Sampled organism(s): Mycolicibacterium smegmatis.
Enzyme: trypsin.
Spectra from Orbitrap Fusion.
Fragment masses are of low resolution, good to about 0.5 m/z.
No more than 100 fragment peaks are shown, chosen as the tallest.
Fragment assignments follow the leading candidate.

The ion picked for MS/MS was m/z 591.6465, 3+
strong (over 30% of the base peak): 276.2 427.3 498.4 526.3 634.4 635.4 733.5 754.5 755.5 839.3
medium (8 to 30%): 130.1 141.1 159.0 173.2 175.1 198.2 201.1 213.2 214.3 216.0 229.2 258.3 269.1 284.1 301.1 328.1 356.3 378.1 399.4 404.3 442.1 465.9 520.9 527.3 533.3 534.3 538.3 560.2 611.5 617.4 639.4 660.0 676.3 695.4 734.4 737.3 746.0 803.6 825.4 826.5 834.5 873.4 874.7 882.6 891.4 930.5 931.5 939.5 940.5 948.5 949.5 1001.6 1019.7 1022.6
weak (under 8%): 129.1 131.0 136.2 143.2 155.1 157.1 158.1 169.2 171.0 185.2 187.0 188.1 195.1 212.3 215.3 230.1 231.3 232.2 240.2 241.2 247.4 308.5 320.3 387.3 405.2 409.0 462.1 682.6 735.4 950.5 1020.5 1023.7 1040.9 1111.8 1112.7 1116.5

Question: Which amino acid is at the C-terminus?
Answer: Arginine, i.e. R.

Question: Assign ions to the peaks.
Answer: 175.1 (y1); 276.2 (y2); 533.3 (y4); 634.4 (y5); 733.5 (y6); 834.5 (y7); 891.4 (y8); 948.5 (y9); 1019.7 (y10); 143.2 (b2 2+); 356.3 (b3); 427.3 (b4); 214.3 (b4 2+); 526.3 (b5); 639.4 (b6); 320.3 (b6 2+); 754.5 (b7); 825.4 (b8); 882.6 (b9); 442.1 (b9 2+); 939.5 (b10); 520.9 (b11 2+); 157.1 (y1-H2O); 387.3 (y3-H2O); 617.4 (y5-NH3); 1001.6 (y10-H2O); 1116.5 (y11-H2O); 404.3 (b8-H2O 2+); 1022.6 (b11-H2O); 129.1 (a1); 498.4 (a5); 527.3 (b5 isotope); 534.3 (y4 isotope); 635.4 (y5 isotope); 734.4 (y6 isotope); 755.5 (b7 isotope); 940.5 (b10 isotope); 949.5 (y9 isotope); 1020.5 (y10 isotope); 1023.7 (b11-H2O isotope)

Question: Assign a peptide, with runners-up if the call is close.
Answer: RQAAVLDAGGTVTQETR [confident, 99%]

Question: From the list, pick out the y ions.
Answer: y1, y2, y4, y5, y6, y7, y8, y9 and y10.

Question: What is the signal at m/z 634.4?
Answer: What appears at m/z 634.4 is y5, namely the last 5 residues (TQETR), charge 1+.

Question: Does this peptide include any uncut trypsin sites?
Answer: 1, C-terminal to R1.